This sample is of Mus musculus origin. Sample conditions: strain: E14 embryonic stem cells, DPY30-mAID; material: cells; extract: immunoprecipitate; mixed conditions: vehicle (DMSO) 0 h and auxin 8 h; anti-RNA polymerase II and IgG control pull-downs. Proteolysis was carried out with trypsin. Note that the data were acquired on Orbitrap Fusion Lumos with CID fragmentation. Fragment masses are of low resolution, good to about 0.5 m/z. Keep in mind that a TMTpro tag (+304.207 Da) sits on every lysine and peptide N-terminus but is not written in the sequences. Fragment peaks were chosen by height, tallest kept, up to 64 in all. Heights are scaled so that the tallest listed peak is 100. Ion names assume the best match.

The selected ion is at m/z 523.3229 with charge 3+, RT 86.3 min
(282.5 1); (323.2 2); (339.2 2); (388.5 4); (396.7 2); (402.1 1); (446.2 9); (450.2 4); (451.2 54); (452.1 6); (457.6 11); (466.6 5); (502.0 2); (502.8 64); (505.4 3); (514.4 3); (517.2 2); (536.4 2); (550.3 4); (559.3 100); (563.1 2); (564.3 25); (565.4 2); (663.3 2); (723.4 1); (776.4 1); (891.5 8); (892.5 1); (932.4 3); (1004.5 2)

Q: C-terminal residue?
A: Residue: lysine (K).

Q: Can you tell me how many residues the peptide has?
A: Residues: 9.

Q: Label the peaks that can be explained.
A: 451.2 [y1] | 564.3 [y2] | 339.2 [y3++] | 663.3 [b4] | 776.4 [b5] | 891.5 [b6] | 446.2 [b6++] | 1004.5 [b7] | 502.8 [b7++] | 559.3 [b8++] | 550.3 [b8-H2O++] | 452.1 [y1 isotope] | 565.4 [y2 isotope] | 892.5 [b6 isotope]

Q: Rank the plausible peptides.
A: TEGALDLLK
Assignment confidence: 0.99

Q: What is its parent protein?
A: Transcription elongation factor A protein 3 (Tcea3, P23881), residues 23 to 31.

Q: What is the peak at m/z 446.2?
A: At m/z 446.2 the ion is b6++, which denotes the first 6 residues (TEGALD), charge 2+.

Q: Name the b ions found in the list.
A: b4, b5, b6, b7 and b8.

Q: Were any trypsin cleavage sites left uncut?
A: No site was missed.